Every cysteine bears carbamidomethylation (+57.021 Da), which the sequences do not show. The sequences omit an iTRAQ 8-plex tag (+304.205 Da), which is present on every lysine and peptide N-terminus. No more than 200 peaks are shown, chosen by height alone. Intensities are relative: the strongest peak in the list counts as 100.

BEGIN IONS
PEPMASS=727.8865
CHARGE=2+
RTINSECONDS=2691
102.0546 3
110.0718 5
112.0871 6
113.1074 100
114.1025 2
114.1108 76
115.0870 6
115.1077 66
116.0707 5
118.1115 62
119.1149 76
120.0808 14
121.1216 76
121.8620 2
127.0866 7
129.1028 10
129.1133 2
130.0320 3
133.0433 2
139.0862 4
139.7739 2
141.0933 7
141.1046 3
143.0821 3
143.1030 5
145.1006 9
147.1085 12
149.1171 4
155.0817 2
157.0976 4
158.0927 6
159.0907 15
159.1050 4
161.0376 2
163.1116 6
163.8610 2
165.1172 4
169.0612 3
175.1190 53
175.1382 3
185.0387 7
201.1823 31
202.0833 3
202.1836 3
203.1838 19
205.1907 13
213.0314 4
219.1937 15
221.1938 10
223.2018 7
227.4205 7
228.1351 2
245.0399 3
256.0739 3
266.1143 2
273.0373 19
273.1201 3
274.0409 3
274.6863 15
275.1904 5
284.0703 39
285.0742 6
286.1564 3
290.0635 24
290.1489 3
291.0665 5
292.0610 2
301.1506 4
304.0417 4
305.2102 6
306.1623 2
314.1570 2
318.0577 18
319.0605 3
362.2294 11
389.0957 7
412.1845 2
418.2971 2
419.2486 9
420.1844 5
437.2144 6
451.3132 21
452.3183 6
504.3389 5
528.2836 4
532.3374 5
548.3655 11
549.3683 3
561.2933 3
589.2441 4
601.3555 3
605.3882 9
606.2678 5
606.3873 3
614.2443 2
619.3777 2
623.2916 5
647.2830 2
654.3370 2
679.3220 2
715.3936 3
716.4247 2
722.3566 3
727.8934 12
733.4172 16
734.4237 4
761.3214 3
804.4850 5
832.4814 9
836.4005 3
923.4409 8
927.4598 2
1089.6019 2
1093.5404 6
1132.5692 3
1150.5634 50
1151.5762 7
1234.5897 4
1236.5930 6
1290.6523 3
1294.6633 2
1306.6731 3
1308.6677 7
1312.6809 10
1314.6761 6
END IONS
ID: GGISNVWFDR
Chance of being right: 99%
Formula: C59[13C]7H99N18[15N]O18; Cleavages seen: 9 of 9; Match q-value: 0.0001; Stretches of unproven order: none
Assigned peaks: 112.0871: immonium R-NH3, 113.1074: reporter, 114.1025: reporter, 114.1108: reporter, 115.1077: reporter, 118.1115: reporter, 119.1149: reporter, 121.1216: reporter, 129.1133: immonium R, 158.0927: y1-NH3, 159.0907: immonium W, 175.1190: y1, 273.1201: y2-NH3, 290.1489: y2, 301.1506: SNV internal, 305.2102: whole tag, 362.2294: b1, 419.2486: b2, 420.1844: y3-NH3, 437.2144: y3, 504.3389: a3, 532.3374: b3, 601.3555: b4-H2O, 606.2678: y4-NH3, 619.3777: b4, 623.2916: y4, 715.3936: b5-H2O, 722.3566: y5, 733.4172: b5, 734.4237: b5 isotope, 804.4850: a6, 832.4814: b6, 836.4005: y6, 923.4409: y7, 1093.5404: y9

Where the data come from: The sample derives from Capra hircus. Sample details: strain: Anhui white goat; material: ovary; itraq mix: prepubertal and pubertal ovaries. Proteolytic enzyme: trypsin. These spectra were measured on Q Exactive HF.